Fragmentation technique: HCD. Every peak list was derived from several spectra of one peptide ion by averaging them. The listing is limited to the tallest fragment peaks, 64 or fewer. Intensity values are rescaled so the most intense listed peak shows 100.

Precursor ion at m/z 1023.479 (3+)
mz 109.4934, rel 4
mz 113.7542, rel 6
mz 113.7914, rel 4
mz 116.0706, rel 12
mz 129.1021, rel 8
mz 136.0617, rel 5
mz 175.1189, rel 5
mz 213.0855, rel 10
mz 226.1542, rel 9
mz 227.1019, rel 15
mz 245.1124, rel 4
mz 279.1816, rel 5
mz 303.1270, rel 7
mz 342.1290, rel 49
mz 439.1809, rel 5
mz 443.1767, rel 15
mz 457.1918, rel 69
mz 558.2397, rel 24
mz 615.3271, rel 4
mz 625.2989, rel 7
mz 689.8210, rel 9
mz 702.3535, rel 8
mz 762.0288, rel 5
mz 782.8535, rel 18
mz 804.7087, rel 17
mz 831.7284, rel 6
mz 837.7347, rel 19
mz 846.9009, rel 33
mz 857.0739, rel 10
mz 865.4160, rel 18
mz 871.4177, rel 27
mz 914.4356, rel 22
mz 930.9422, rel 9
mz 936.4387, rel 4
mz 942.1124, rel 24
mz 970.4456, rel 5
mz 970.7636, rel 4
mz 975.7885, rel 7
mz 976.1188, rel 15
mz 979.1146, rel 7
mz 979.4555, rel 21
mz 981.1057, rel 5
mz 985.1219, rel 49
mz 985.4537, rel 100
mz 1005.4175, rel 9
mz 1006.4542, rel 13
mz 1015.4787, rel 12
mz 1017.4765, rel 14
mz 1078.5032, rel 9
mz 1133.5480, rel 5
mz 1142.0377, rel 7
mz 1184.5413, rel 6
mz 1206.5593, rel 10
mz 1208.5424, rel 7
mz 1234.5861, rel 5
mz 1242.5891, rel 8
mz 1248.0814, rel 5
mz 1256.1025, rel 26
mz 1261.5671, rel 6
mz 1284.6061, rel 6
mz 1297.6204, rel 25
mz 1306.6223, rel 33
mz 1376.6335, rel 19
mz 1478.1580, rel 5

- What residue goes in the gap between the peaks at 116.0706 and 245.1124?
  Difference 129.0418, in line with glutamate (E) (residue mass 129.0426).

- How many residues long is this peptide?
  29 residues in total.

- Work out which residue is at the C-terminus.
  Proline, i.e. P.

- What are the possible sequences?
  KPAGNFSPDTPHEGEKPAPSTHEVTPDEP, probability 0.99

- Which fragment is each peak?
  116.0706 y1 +P, 245.1124 y2 +E, 457.1918 y4 +PD, 558.2397 y5 +T, 1208.5424 y11, 1376.6335 y13 +PA, 226.1542 b2 +KP, 615.3271 b6, 702.3535 b7 +S, 914.4356 b9 +PD, 1015.4787 b10 +T, 625.2989 b12^2 +PH, 689.8210 b13^2 +E, 782.8535 b15^2 +GE, 846.9009 b16^2 +K, 930.9422 b18^2 +PA, 1142.0377 b22^2, 1206.5593 b23^2 +E, 1256.1025 b24^2 +V, 1306.6223 b25^2 +T, 227.1019 y2-18, 342.1290 y3-18, 439.1809 y4-18, 1006.4542 y9-18, 1261.5671 y12-18, 279.1816 b3-18, 1297.6204 b25-18^2, 1017.4765 precursor-18^3, 213.0855 int(PD), 443.1767 int(TPDE)

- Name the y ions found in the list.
  y1, y2, y4, y5, y11 and y13.

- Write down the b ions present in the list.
  b2, b6, b7, b9, b10, b12, b13, b15, b16, b18, b22, b23, b24 and b25.